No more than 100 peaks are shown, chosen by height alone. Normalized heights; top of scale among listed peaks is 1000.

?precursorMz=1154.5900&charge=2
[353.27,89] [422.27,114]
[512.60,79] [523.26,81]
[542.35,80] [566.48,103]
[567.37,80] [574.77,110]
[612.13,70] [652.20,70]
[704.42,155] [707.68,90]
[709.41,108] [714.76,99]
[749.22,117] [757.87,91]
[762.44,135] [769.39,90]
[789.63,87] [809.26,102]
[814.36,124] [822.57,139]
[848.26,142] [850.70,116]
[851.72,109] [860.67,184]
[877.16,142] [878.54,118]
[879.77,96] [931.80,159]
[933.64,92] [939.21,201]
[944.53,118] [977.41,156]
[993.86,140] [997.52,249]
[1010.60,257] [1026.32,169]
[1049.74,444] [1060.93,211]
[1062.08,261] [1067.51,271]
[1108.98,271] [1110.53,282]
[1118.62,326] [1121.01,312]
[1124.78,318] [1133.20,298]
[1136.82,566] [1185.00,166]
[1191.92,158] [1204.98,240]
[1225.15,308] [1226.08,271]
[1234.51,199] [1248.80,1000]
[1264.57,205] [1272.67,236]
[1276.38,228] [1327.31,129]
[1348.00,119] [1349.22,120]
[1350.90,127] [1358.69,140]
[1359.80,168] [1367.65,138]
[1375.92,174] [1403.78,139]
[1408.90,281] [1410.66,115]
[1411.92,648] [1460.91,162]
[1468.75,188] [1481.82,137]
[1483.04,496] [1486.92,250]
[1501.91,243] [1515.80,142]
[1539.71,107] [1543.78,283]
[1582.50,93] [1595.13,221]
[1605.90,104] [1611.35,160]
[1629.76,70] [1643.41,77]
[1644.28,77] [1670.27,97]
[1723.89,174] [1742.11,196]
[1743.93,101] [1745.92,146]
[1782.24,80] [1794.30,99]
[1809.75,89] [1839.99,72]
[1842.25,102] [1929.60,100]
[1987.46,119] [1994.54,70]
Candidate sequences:
#1 SINPDEAVAYGAAVQAAILMGDK(+4.03) (high, 99%)
Theoretical neutral mass: 2307.1719 Da | Error: -2.8 ppm | Matched intensity: 23% | Bond coverage: 10 of 22 | Observed mass: 2307.165 Da
Assigned peaks: 709.41 -> b7-H2O | 822.57 -> y8 | 933.64 -> y9-NH3 | 1049.74 -> y10 | 1121.01 -> y11 | 1191.92 -> y12 | 1248.80 -> y13 | 1358.69 -> b14 | 1411.92 -> y14 | 1483.04 -> y15 | 1486.92 -> b15 | 1742.11 -> b18 | 1782.24 -> y18

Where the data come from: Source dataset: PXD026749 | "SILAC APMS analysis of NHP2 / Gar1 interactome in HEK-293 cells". The specimen is from Homo sapiens. The sample: strain: HEK293 Flp-In T-REx; material: GFP-Trap immunoprecipitate from whole-cell extract; treatment: doxycycline induction of GFP-tagged bait; time: 3 h induction; extract: SDS-PAGE gel slices, in-gel trypsin digest; mixed silac conditions: parental control cells (light), GFP-NHP2 (medium), GFP-GAR1 (heavy). Protease for the digest: trypsin. Spectra were acquired on LTQ Orbitrap Elite. The fragment scans are low resolution (about ±0.5 m/z).